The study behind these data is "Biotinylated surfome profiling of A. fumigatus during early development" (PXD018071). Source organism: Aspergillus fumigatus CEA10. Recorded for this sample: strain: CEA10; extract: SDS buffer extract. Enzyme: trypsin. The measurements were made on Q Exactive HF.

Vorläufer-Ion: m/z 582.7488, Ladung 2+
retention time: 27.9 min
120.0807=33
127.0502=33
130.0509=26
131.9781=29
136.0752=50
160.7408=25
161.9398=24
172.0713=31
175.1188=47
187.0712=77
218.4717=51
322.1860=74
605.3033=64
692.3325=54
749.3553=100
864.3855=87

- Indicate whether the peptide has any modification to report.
  Negative.

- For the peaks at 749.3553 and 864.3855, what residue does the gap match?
  The peaks are 115.0302 apart, matching aspartate (D) with residue mass 115.0269.

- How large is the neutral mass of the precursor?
  Result 1163.483 Da; calc: (m/z − 1.00728) × 2.

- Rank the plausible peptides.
  1. GGGEDGSGPEFR, 99%

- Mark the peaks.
  120.0807 (Imm-F) | 172.0713 (b3) | 175.1188 (y1) | 187.0712 (int. GE) | 322.1860 (y2) | 605.3033 (y5) | 692.3325 (y6) | 749.3553 (y7) | 864.3855 (y8)

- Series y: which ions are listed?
  y1, y2, y5, y6, y7 and y8.

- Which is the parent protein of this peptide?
  DM2 domain-containing protein (KXV57_004810, A0A9P8NIZ5), residues 467 to 478.

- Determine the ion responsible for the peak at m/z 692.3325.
  Identity of m/z 692.3325: y6 - the last 6 residues (SGPEFR), charge 1+.

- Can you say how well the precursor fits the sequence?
  Against the calculated m/z of 582.7494, the error is -1.1 ppm.